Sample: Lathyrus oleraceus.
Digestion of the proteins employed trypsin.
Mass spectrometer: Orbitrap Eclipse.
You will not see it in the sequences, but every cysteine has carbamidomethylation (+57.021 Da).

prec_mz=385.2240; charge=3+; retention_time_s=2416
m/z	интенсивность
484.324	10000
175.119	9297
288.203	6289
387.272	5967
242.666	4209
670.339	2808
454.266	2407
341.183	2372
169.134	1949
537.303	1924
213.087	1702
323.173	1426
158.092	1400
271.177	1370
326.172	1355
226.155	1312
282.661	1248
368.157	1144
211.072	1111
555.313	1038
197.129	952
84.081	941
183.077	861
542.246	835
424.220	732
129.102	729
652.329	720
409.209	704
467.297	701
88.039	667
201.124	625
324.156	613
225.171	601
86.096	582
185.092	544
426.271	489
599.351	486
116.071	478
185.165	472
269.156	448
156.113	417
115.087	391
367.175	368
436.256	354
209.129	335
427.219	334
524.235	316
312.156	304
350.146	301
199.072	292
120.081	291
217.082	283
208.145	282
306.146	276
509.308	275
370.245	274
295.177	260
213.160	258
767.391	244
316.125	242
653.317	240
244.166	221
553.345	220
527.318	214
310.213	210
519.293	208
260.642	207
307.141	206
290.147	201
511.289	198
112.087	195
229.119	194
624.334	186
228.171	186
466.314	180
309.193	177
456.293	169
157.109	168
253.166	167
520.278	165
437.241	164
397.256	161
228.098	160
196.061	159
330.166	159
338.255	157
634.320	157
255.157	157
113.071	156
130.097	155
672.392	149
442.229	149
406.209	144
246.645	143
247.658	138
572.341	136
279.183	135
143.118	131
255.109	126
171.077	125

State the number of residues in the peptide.
Length: 10 residues.

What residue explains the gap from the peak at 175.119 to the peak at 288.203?
The spacing comes out at 113.084. That corresponds to leucine or isoleucine (L/I), residue mass 113.084.

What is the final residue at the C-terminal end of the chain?
The residue is arginine (R).

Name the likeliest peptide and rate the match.
KPDLTDPVLR
Reliability: 0.99

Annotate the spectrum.
84.081 (imm(K-NH3)), 86.096 (imm(L/I)), 88.039 (imm(D)), 112.087 (imm(R-NH3)), 157.109 (y1-H2O), 158.092 (y1-NH3), 169.134 (int. PV-CO), 175.119 (y1), 185.092 (int. PD-CO), 185.165 (int. VL-CO), 197.129 (int. PV), 199.072 (int. TD-H2O), 201.124 (int. DL-CO), 208.145 (b2-H2O), 209.129 (b2-NH3), 213.087 (int. PD), 213.160 (int. VL), 217.082 (int. TD), 226.155 (b2), 229.119 (int. DL), 242.666 (y4++), 269.156 (b5-H2O++), 271.177 (y2-NH3), 288.203 (y2), 310.213 (int. PVL), 312.156 (int. DPV), 323.173 (b3-H2O), 324.156 (b3-NH3), 326.172 (int. PDL), 330.166 (int. DLT), 341.183 (b3), 370.245 (y3-NH3), 387.272 (y3), 426.271 (a4), 427.219 (int. PDLT), 436.256 (b4-H2O), 437.241 (b4-NH3), 454.266 (b4), 466.314 (y4-H2O), 467.297 (y4-NH3), 484.324 (y4), 527.318 (a5), 537.303 (b5-H2O), 542.246 (int. PDLTD), 555.313 (b5), 599.351 (y5), 652.329 (b6-H2O), 653.317 (b6-NH3), 670.339 (b6), 767.391 (b7)

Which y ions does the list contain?
y1, y2, y3, y4 and y5.